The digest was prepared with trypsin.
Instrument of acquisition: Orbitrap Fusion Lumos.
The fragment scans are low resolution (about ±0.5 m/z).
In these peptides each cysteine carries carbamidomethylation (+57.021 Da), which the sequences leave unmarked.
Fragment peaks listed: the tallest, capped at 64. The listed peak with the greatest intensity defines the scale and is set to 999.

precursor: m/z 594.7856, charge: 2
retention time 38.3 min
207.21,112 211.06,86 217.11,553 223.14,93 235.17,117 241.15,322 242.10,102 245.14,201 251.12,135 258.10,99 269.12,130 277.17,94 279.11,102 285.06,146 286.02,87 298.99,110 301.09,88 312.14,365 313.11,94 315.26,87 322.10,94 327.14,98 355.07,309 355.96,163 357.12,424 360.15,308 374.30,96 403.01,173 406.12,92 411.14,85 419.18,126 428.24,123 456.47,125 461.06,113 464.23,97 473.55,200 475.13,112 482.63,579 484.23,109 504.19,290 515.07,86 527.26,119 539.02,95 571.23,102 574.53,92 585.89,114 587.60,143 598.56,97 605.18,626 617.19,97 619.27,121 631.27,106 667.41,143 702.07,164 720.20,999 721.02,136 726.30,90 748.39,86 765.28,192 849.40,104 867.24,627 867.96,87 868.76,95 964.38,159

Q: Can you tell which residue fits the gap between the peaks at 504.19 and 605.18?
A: The spacing comes out at 100.99. That corresponds to threonine (T), residue mass 101.05.

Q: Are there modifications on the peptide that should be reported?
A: Yes, as follows: cyclisation to pyroglutamate on the N-terminus.

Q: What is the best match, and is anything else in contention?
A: (pyro)-QIPFDTTNNR (prob. 99%)

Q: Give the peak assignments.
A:
| m/z | ion |
|---|---|
| 720.20 | y6 |
| 867.24 | y7 |
| 605.18 | y5 |
| 482.63 | y8^2 |
| 504.19 | y4 |
| 403.01 | y3 |
| 964.38 | y8 |
| 721.02 | y6 isotope |
| 585.89 | precursor-H2O^2 |
| 322.10 | b3 |

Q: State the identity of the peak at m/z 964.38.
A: That's y8 at m/z 964.38, in other words the last 8 residues (PFDTTNNR), charge 1+.

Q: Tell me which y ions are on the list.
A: y3, y4, y5, y6, y7 and y8.